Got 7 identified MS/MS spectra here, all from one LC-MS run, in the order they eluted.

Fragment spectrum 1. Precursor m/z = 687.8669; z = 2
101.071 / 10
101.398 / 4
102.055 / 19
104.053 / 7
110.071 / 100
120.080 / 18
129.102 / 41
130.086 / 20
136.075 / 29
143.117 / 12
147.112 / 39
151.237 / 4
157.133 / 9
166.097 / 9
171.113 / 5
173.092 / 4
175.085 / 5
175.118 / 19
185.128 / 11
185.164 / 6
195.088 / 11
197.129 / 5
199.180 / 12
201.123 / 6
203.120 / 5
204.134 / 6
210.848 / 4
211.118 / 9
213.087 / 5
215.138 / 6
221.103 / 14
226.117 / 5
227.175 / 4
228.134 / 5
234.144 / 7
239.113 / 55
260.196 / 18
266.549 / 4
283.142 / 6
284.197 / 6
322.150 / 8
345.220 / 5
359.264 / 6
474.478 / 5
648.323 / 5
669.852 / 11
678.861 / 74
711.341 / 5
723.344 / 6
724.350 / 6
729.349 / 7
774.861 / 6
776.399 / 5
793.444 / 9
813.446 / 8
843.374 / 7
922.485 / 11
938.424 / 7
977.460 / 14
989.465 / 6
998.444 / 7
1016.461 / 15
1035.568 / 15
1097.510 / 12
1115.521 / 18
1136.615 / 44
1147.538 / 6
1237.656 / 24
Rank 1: HTTIEFTGEVLK
Conf.: 99%
Share of listed intensity explained: 62%
Measured neutral mass: 1373.719 Da
Fragment assignments:
102.06	immonium E
110.07	immonium H
120.08	immonium F
129.10	y1-H2O
130.09	y1-NH3
147.11	y1
197.13	int. TI-H2O
211.12	a2
215.14	int. TI
221.10	b2-H2O
239.11	b2
260.20	y2
322.15	b3-H2O
359.26	y3
678.86	precursor-H2O²⁺
711.34	b6-H2O
729.35	b6
793.44	y7
922.49	y8
998.44	b9-H2O
1016.46	b9
1035.57	y9
1136.62	y10
1237.66	y11

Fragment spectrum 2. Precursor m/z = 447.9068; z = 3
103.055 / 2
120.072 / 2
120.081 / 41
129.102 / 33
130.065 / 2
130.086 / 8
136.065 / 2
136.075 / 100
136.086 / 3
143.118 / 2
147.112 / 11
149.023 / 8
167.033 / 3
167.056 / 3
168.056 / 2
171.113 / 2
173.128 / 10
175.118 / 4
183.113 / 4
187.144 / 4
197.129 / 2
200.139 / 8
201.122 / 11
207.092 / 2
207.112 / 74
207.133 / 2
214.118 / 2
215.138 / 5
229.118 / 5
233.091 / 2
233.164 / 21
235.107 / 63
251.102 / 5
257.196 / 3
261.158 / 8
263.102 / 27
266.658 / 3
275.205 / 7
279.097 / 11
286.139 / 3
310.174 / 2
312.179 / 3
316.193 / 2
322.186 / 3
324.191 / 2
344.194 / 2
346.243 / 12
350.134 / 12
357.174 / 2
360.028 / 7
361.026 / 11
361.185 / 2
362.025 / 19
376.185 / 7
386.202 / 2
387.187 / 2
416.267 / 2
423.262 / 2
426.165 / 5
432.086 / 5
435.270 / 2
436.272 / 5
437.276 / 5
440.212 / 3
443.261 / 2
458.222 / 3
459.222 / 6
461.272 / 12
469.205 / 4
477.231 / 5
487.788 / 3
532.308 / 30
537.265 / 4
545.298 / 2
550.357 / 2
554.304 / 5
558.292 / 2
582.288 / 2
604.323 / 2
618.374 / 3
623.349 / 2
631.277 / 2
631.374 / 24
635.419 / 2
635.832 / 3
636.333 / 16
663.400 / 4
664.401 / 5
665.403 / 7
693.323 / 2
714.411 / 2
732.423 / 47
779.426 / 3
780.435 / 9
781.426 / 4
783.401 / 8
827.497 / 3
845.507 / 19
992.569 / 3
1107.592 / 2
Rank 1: AYDFLTVADAKK
Conf.: 99%
Share of listed intensity explained: 77%
From protein: PCI domain-containing protein (AXG93_1217s1130, A0A176VU50)
Measured neutral mass: 1340.699 Da
Fragment assignments:
120.08	immonium F
129.10	y1-H2O
130.09	y1-NH3
136.08	immonium Y
143.12	int. VA-CO
147.11	y1
171.11	int. VA
173.13	int. TV-CO
183.11	int. TV-H2O
187.14	int. LT-CO
197.13	int. LT-H2O
200.14	int. AK
201.12	int. TV
207.11	a2
215.14	int. LT
233.16	int. FL-CO
235.11	b2
251.10	int. YD-CO
257.20	y2-H2O
261.16	int. FL
263.10	int. DF
266.66	y5²⁺
275.21	y2
279.10	int. YD
286.14	int. VAD
316.19	y6²⁺
346.24	y3
350.13	b3
357.17	int. VADA
376.19	int. DFL
386.20	int. ADAK
387.19	int. TVAD
423.26	y8²⁺
426.17	int. YDF
443.26	y4-H2O
461.27	y4
477.23	int. DFLT
487.79	y9-H2O²⁺
532.31	y5
545.30	y10-H2O²⁺
554.30	y10²⁺
631.37	y6
635.83	y11²⁺
693.32	b6-H2O
714.41	y7-H2O
732.42	y7
827.50	y8-H2O
845.51	y8
992.57	y9
1107.59	y10

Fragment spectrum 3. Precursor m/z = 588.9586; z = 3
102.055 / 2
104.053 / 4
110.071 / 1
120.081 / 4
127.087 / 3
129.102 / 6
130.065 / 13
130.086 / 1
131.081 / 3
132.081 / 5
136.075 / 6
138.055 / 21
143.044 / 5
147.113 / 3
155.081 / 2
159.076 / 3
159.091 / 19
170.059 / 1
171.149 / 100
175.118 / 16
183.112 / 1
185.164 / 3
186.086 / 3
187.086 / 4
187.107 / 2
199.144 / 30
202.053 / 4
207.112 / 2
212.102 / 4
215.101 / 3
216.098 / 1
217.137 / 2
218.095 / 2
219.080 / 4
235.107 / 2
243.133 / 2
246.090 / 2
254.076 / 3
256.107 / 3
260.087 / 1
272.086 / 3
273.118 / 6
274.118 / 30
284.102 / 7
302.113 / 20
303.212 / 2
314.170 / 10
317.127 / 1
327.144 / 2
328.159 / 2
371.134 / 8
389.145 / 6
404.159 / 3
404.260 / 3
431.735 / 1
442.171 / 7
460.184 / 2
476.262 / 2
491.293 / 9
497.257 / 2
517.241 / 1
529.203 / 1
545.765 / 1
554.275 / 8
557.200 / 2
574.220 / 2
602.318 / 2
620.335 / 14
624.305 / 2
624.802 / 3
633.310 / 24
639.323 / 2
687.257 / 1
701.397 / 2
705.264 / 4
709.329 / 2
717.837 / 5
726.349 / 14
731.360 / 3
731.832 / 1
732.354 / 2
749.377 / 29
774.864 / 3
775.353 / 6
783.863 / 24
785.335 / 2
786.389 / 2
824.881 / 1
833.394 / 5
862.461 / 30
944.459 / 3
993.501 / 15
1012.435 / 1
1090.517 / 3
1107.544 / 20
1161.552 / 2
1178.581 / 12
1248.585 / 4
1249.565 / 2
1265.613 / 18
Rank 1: VVDWSANMLEESTKR
Conf.: 99%
Share of listed intensity explained: 78%
From protein: Ribonuclease (AXG93_1027s1120, A0A176W327)
Measured neutral mass: 1763.854 Da
Fragment assignments:
102.06	immonium E
104.05	immonium M
131.08	int. SA-CO
159.08	int. SA
159.09	immonium W
171.15	a2
175.12	y1
186.09	int. AN
187.11	int. VD-CO
199.14	b2
215.10	int. VD
218.10	int. NM-CO
243.13	int. LE
246.09	int. NM
256.11	int. WS-H2O
273.12	int. SAN
274.12	int. WS
302.11	int. DW
303.21	y2
314.17	b3
317.13	int. ANM
371.13	int. DWS-H2O
389.15	int. DWS
404.16	int. SANM
404.26	y3
431.74	y7²⁺
460.18	int. DWSA
491.29	y4
497.26	y8²⁺
545.77	y9-NH3²⁺
554.28	y9²⁺
620.34	y5
624.31	y11-H2O²⁺
624.80	y11-NH3²⁺
633.31	y11²⁺
717.84	y12-NH3²⁺
726.35	y12²⁺
731.36	y6-H2O
732.35	y6-NH3
749.38	y6
774.86	y13-H2O²⁺
775.35	y13-NH3²⁺
783.86	y13²⁺
824.88	y14-NH3²⁺
833.39	y14²⁺
862.46	y7
993.50	y8
1090.52	y9-NH3
1107.54	y9
1161.55	y10-NH3
1178.58	y10
1248.59	y11-NH3
1265.61	y11

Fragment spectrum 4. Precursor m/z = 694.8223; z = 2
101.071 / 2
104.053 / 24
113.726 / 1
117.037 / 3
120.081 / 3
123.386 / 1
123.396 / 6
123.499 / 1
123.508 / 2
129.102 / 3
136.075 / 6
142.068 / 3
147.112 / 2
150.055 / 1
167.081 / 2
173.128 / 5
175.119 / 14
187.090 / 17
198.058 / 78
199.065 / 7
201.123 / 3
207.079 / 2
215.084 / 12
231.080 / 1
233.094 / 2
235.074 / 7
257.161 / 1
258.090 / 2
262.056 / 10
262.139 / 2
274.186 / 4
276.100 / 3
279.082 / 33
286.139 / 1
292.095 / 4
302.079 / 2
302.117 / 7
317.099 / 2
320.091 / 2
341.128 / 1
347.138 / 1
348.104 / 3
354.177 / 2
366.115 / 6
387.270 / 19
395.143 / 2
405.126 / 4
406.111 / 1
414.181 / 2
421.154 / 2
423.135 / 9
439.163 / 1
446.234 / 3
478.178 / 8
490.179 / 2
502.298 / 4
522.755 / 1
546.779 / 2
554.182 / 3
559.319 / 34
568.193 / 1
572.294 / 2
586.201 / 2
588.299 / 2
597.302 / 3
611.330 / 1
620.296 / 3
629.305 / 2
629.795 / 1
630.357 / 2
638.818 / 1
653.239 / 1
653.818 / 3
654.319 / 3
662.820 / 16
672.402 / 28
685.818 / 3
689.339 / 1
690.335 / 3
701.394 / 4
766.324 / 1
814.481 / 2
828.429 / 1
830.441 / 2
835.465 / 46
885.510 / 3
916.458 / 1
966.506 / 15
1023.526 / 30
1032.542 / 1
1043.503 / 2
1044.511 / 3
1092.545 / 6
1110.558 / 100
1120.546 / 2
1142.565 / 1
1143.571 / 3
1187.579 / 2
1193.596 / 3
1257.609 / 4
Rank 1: MM[Oxidation]SGMYLGDLVR
Conf.: 90%
Lower-ranked matches: M[Oxidation]MSGMYLGDLVR (5%)
Localization is not certain.
Share of listed intensity explained: 66%
Measured neutral mass: 1387.630 Da
Fragment assignments (first sequence):
104.05	immonium M
136.08	immonium Y
175.12	y1
207.08	int. M[Oxidation]S-CO
215.08	b2-CH4SO
235.07	int. M[Oxidation]S
257.16	y2-NH3
258.09	int. SGM-H2O
274.19	y2
276.10	int. SGM
279.08	b2
286.14	int. LGD
292.10	int. M[Oxidation]SG
302.12	b3-CH4SO
348.10	b3-H2O
366.12	b3
387.27	y3
395.14	a4
405.13	b4-H2O
423.14	b4
439.16	int. SGMY
490.18	b5-CH4SO
502.30	y4
546.78	y10-H2O²⁺
559.32	y5
597.30	y11-CH4SO²⁺
620.30	y11-H2O²⁺
629.31	y11²⁺
653.24	b6-CH4SO
662.82	precursor-CH4SO²⁺
672.40	y6
685.82	precursor-H2O²⁺
766.32	b7-CH4SO
835.47	y7
966.51	y8
1023.53	y9
1092.55	y10-H2O
1110.56	y10
1193.60	y11-CH4SO

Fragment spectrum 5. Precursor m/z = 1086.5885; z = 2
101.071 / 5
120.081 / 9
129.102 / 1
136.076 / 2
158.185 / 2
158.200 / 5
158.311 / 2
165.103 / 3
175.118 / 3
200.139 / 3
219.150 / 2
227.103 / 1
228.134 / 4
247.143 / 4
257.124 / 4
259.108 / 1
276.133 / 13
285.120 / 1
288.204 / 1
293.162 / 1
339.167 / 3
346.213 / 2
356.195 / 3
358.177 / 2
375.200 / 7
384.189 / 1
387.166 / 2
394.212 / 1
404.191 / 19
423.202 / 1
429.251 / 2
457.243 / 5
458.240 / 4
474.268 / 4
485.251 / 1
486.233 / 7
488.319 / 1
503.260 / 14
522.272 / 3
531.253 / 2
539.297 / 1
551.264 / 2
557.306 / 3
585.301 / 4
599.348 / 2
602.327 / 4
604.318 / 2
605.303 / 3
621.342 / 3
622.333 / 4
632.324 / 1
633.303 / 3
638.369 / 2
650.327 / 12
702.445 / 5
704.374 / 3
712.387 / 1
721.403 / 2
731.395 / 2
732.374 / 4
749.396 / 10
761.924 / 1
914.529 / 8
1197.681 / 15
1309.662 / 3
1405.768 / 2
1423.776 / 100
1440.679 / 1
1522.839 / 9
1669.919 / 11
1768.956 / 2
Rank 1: FQQVFVPEPSVPDTISILR
Conf.: 99%
Share of listed intensity explained: 80%
From protein: Clp R domain-containing protein (AXG93_4368s1120, A0A176VZ33)
Measured neutral mass: 2171.162 Da
Fragment assignments:
101.07	immonium Q
120.08	immonium F
175.12	y1
200.14	int. QV-CO
219.15	int. VF-CO
227.10	int. PE
228.13	int. QV
247.14	int. VF
257.12	int. QQ
259.11	b2-NH3
276.13	b2
288.20	y2
346.21	int. VFV
356.20	int. QQV
375.20	int. QVF
387.17	b3-NH3
404.19	b3
474.27	int. QVFV
485.25	b4-H2O
486.23	b4-NH3
488.32	y4
503.26	b4
599.35	y11²⁺
622.33	a5
633.30	b5-NH3
650.33	b5
702.45	y6
712.39	y13²⁺
721.40	a6
732.37	b6-NH3
749.40	b6
761.92	y14²⁺
914.53	y8
1197.68	y11
1405.77	y13-H2O
1423.78	y13
1522.84	y14
1669.92	y15

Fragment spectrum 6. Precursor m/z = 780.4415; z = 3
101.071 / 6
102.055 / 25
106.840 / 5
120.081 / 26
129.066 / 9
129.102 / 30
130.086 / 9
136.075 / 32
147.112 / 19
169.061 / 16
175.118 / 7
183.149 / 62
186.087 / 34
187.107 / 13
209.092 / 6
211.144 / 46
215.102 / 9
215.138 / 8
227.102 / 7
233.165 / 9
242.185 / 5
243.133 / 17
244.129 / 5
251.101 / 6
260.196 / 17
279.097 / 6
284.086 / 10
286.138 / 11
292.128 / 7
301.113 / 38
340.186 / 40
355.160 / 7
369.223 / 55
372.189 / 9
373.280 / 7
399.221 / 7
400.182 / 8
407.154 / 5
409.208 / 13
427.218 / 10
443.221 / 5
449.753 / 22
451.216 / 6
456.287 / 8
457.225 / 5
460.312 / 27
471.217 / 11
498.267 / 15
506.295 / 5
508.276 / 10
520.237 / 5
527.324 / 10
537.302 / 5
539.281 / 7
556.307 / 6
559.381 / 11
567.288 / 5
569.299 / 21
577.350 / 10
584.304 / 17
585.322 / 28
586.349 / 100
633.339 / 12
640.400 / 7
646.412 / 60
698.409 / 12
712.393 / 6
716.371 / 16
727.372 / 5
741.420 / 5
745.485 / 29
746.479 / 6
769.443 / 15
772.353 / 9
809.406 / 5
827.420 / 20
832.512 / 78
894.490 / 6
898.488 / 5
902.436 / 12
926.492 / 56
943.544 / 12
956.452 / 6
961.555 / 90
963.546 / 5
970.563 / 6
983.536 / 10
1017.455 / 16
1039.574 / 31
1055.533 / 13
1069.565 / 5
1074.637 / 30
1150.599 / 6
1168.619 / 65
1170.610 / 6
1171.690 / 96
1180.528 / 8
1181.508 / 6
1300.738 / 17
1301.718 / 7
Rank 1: GQDVALKDVIEPLESVSVSIIK
Conf.: 99%
Share of listed intensity explained: 72%
From protein: PsbP C-terminal domain-containing protein (AXG93_698s1060, A0A176VFK9)
Measured neutral mass: 2338.303 Da
Fragment assignments:
101.07	immonium Q
102.06	immonium E
129.10	y1-H2O
130.09	y1-NH3
147.11	y1
169.06	b2-NH3
183.15	int. PL-CO
186.09	b2
187.11	int. SV
209.09	int. EP-H2O
211.14	int. PL
215.10	int. DV
215.14	int. IE-CO
227.10	int. EP
242.19	y2-H2O
243.13	int. IE
244.13	int. KD
260.20	y2
284.09	b3-NH3
286.14	int. DVA
301.11	b3
340.19	int. IEP
372.19	a4
373.28	y3
399.22	int. DVAL
400.18	b4
427.22	int. PLES
443.22	a5
457.23	int. DVIE
460.31	y4
471.22	b5
556.31	a6
559.38	y5
584.30	b6
586.35	y11²⁺
633.34	b12²⁺
646.41	y6
698.41	y13-H2O²⁺
712.39	b7
745.49	y7
809.41	b8-H2O
827.42	b8
832.51	y8
926.49	b9
943.54	y9-H2O
961.56	y9
970.56	y18²⁺
1039.57	b10
1074.64	y10
1150.60	b11-H2O
1168.62	b11
1171.69	y11
1300.74	y12
Looks chimeric with: LFGSVASTPVEM[Oxidation]ALDYQLYDGEFAEPPR [z=4] - y1 175.12, y3 369.22, y4 498.27, y5 569.30, y6 716.37, y8 902.44, y9 1017.46, y10 1180.53

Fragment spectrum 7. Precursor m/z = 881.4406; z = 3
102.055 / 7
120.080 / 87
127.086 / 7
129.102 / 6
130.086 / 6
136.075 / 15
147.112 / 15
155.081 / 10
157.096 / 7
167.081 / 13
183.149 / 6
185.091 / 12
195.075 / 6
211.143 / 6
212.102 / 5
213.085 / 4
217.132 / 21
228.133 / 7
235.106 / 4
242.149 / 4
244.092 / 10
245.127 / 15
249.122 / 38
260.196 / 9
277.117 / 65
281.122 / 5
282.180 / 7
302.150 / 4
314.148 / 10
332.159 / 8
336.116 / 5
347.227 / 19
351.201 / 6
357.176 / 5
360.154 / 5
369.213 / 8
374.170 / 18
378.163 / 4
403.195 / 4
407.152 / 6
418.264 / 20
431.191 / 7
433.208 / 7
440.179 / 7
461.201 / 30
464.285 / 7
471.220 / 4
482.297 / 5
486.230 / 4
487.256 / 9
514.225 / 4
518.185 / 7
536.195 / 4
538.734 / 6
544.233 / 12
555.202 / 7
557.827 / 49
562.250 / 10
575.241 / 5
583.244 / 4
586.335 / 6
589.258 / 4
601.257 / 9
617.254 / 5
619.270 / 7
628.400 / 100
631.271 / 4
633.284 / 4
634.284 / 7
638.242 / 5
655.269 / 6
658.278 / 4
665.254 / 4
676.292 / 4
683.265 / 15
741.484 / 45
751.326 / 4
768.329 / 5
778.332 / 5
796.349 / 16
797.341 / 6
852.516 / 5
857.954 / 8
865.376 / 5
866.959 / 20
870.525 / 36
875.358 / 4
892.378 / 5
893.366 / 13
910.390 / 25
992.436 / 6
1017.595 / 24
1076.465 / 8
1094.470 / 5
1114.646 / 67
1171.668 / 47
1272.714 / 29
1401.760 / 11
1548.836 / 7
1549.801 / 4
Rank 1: FEYDGALNPSFETGPFELPIASIK
Conf.: 99%
Share of listed intensity explained: 88%
From protein: NADH:ubiquinone oxidoreductase intermediate-associated protein 30 domain-containing protein (AXG93_3658s1030, A0A176VM39)
Measured neutral mass: 2641.300 Da
Fragment assignments:
102.06	immonium E
120.08	immonium F
127.09	int. GP-CO
129.10	y1-H2O
130.09	y1-NH3
136.08	immonium Y
147.11	y1
155.08	int. GP
157.10	int. PS-CO
167.08	int. PS-H2O
183.15	int. LP-CO
185.09	int. PS
211.14	int. LP
212.10	int. NP
217.13	int. PF-CO
228.13	int. LN
235.11	int. SF
242.15	int. GAL
244.09	int. DGA
245.13	int. PF
249.12	a2
260.20	y2
277.12	b2
282.18	int. PIA
302.15	int. GPF
314.15	int. PSF-H2O
332.16	int. PSF
336.12	int. YDG
347.23	y3
357.18	int. DGAL
360.15	int. FET-H2O
369.21	int. PIAS
374.17	int. PFE
378.16	int. FET
403.20	int. TGPF
407.15	int. YDGA
418.26	y4
431.19	int. GPFE
440.18	b3
461.20	int. PSFE
482.30	int. PIASI
487.26	int. PFEL
555.20	b4
557.83	y10²⁺
562.25	int. PSFET
586.34	y11²⁺
619.27	int. PSFETG
628.40	y6
655.27	a6
665.25	b6-H2O
683.27	b6
741.48	y7
778.33	b7-H2O
796.35	b7
852.52	y8-H2O
857.95	y16-H2O²⁺
866.96	y16²⁺
870.53	y8
892.38	b8-H2O
893.37	b8-NH3
910.39	b8
1017.60	y9
1076.47	b10-H2O
1094.47	b10
1114.65	y10
1171.67	y11
1272.71	y12
1401.76	y13
1548.84	y14

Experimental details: Derived from Marchantia polymorpha. Recorded for this sample: run type: fraction series; material: thallus with rhizoids; pooled conditions: Tak-1, Tak-2, Mpfer-1, Mpmri-1; extract: strong cation exchange fractionation; fraction: SCX fraction 8. The sample was digested using trypsin. Data were collected with HCD fragmentation on Q Exactive Plus.